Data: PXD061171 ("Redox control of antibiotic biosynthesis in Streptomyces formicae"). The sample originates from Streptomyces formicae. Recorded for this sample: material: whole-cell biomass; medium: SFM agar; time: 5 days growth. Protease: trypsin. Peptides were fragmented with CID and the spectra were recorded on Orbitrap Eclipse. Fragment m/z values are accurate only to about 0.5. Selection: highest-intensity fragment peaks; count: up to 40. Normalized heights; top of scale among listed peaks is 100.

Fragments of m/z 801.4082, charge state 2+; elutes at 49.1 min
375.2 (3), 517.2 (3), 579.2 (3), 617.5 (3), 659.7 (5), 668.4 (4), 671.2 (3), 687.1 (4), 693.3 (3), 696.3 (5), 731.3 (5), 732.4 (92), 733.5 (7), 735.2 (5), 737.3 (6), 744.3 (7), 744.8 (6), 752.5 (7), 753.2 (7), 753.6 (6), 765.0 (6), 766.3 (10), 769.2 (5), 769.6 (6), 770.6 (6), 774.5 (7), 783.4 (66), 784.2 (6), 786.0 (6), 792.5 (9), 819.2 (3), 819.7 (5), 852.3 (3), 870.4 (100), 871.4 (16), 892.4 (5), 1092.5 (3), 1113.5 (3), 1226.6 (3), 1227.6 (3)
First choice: (tmtpro)-ALGADPPEGDAER
Assignment confidence: strong
Modifications: a TMTpro tag on the N-terminus | Formula: C61[13C]7H109N17[15N]2O25 | Mass error: +0.1 ppm | Bonds covered: 5 of 12 | Protein: Regulatory protein (KY5_0473c, A0A291Q180) | Residues: 379-391 | Order not fixed by the main ion series: G3-A4, P6-D10, A11-R13
Matched peaks: y3 375.2, y8 870.4, y11 1113.5, y12 1226.6, b4 617.5, b5 732.4, b10 1227.6, y8-H2O 852.3, precursor-H2O++ 792.5, b5 M+1 733.5, y8 M+1 871.4